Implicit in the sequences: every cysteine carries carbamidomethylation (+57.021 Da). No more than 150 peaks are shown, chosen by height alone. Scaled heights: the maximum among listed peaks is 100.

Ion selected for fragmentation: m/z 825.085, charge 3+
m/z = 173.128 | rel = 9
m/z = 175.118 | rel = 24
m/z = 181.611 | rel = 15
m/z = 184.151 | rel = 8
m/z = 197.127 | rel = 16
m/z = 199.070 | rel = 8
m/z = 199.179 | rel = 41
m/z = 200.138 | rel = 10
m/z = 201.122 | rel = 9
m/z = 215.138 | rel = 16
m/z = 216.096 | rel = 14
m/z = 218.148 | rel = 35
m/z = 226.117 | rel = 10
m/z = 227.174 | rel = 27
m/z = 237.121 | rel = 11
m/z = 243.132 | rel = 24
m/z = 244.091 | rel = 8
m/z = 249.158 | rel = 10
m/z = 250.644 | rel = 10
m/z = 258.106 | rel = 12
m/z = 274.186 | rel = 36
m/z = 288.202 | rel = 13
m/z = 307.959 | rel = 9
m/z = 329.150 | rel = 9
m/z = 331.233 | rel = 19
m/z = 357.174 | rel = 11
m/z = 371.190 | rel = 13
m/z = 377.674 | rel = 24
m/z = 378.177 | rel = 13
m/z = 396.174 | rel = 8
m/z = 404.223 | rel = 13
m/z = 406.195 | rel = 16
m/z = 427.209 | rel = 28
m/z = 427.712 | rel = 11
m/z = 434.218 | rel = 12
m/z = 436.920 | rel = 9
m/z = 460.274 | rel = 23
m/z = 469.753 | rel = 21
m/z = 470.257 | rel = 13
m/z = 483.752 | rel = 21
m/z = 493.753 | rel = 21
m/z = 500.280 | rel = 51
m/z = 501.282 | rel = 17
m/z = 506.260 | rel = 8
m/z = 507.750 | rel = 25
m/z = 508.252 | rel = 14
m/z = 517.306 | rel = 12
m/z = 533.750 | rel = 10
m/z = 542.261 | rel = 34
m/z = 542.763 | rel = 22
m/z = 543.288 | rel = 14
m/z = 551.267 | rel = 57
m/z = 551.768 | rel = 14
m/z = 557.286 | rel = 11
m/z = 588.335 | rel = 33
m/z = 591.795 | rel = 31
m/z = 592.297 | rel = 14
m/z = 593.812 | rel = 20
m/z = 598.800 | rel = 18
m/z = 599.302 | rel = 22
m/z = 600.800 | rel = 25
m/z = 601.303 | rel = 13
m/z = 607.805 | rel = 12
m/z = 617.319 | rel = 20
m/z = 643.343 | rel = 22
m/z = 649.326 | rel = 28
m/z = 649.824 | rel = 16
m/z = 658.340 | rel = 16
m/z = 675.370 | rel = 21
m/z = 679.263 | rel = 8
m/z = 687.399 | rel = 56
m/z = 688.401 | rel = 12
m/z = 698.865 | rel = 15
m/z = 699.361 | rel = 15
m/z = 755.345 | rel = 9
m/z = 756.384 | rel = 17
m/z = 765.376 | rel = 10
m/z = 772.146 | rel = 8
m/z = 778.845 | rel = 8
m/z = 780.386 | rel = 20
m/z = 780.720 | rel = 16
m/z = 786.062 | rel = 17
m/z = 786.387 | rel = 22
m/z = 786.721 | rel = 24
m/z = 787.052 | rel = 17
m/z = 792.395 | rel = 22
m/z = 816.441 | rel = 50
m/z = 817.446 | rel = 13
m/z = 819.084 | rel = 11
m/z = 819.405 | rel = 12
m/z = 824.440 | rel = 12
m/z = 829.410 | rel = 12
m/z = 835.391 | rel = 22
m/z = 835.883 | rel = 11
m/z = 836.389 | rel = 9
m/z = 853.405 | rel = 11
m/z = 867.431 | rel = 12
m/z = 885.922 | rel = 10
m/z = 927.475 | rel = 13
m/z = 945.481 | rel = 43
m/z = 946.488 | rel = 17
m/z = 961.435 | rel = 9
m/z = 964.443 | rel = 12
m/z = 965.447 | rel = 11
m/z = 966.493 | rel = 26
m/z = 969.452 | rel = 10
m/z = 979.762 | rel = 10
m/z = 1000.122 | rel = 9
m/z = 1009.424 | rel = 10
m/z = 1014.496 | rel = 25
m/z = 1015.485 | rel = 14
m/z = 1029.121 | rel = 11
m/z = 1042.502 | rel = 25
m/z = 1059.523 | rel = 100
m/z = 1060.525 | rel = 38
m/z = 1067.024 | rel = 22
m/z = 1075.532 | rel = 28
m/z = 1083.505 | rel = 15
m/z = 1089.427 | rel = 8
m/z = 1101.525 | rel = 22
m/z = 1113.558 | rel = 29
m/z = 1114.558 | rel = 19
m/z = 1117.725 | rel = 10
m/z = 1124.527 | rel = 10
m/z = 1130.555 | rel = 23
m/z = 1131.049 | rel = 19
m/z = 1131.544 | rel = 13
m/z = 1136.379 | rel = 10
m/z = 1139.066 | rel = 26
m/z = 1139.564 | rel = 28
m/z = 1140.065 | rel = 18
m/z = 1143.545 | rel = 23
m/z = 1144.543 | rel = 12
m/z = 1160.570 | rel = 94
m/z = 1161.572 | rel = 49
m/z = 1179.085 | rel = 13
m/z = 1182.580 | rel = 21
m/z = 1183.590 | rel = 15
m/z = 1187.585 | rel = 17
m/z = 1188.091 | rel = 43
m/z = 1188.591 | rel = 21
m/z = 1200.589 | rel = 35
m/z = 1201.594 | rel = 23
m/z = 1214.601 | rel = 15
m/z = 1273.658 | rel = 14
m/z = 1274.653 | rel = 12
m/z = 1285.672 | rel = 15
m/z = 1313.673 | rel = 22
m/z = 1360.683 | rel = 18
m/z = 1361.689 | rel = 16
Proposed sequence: VPQEQRDIFSLTNEEVQELAK - very strong
Modifications: none
Molecular formula: C107H173N29O38
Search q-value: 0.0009
Cleavage: one end was not made by the enzyme
Stretches of unproven order: Q3-D7, A20-K21
Marked peaks: y2 = 218.15; y3 = 331.23; y4 = 460.27; y5 = 588.34; y6 = 687.40; y7 = 816.44; y8 = 945.48; y9 = 1059.52; y10 = 1160.57; y11 = 1273.66; y12 = 1360.68; y19++ = 1139.07; y20++ = 1187.59; b2 = 197.13; b7 = 853.41; b7++ = 427.21; b8 = 966.49; b8++ = 483.75; b9 = 1113.56; b9++ = 557.29; b10 = 1200.59; b10++ = 600.80; b11 = 1313.67; b14++ = 829.41; y2-H2O = 200.14; y2-NH3 = 201.12; y8-H2O = 927.48; y9-NH3 = 1042.50; y10-NH3 = 1143.55; y19-NH3++ = 1130.56; y20-NH3++ = 1179.09; b7-H2O = 835.39; b10-H2O = 1182.58; b10-H2O++ = 591.80; b12-H2O++ = 698.87; a11 = 1285.67; precursor-H2O+++ = 819.08; precursor-NH3+++ = 819.41; LT internal = 215.14; TN internal = 216.10; PQ internal = 226.12; EL internal = 243.13; NE internal = 244.09; QE internal = 258.11; EVQ internal = 357.17; QEL internal = 371.19; VQEL internal = 470.26; QEQR internal = 542.26; b7++ iso1 = 427.71; b10-H2O++ iso1 = 592.30; b10++ iso1 = 601.30; y6 iso1 = 688.40; b12-H2O++ iso1 = 699.36; y7 iso1 = 817.45; b7-H2O iso1 = 836.39; y8 iso1 = 946.49; y9 iso1 = 1060.53; b9 iso1 = 1114.56; y19-NH3++ iso1 = 1131.05; y19-NH3++ iso2 = 1131.54; y19++ iso1 = 1139.56; y19++ iso2 = 1140.07; y10-NH3 iso1 = 1144.54; y10 iso1 = 1161.57; b10-H2O iso1 = 1183.59; y20++ iso1 = 1188.09; y20++ iso2 = 1188.59; b10 iso1 = 1201.59; y11 iso1 = 1274.65; y12 iso1 = 1361.69

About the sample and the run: Protein cleavage by trypsin. MS/MS on Orbitrap Fusion Lumos, fragmentation by HCD.